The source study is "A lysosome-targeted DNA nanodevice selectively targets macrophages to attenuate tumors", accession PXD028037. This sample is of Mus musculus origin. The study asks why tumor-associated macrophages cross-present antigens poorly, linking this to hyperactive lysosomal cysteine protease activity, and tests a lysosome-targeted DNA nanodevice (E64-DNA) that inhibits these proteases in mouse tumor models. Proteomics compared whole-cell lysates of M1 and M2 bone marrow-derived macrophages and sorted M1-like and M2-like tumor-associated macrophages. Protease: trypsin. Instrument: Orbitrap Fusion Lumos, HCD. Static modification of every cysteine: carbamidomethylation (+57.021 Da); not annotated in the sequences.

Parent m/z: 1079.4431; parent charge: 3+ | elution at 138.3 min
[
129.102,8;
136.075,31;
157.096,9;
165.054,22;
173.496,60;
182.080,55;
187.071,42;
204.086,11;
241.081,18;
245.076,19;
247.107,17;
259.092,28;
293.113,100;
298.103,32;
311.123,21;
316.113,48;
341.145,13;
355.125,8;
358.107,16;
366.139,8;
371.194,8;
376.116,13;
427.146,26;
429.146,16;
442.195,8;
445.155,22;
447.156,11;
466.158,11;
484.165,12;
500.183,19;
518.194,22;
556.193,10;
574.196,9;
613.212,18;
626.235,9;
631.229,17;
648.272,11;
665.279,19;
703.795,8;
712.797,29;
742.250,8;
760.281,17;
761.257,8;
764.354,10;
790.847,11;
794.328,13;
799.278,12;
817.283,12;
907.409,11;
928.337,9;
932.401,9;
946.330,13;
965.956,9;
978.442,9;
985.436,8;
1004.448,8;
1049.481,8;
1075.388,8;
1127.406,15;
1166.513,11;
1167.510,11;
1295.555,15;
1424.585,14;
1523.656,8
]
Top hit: EDMAALEKDYEEVGVDSVEGEGEEEGEEY
ID confidence: probable
Other possibilities: none
Formula: C134H198N30O61S
Theoretical neutral mass: 3235.3034 Da
Precursor mass error: +1.2 ppm
Intensity explained: 62%
Bond coverage: 13 of 28
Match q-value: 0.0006
Neutral mass: 3235.307 Da
Matched peaks: int. VG-CO 129.102; imm Y 136.075; int. VG 157.096; y1 182.080; int. EG 187.071; int. EE-H2O 241.081; b2 245.076; int. EE 259.092; y2-H2O 293.113; int. EGE-H2O 298.103; y2 311.123; int. EGE 316.113; b3-H2O 358.107; int. VGVD 371.194; b3 376.116; b4-H2O 429.146; int. EGEE 445.155; b4 447.156; b5-H2O 500.183; b5 518.194; y5 626.235; b11 2+ 648.272; b12-H2O 2+ 703.795; b12 2+ 712.797; b14 2+ 790.847; b17-H2O 2+ 932.401; b9-H2O 985.436; y10 1127.406; b10 1166.513; b10 13C 1167.510; b11 1295.555; b12 1424.585; b13 1523.656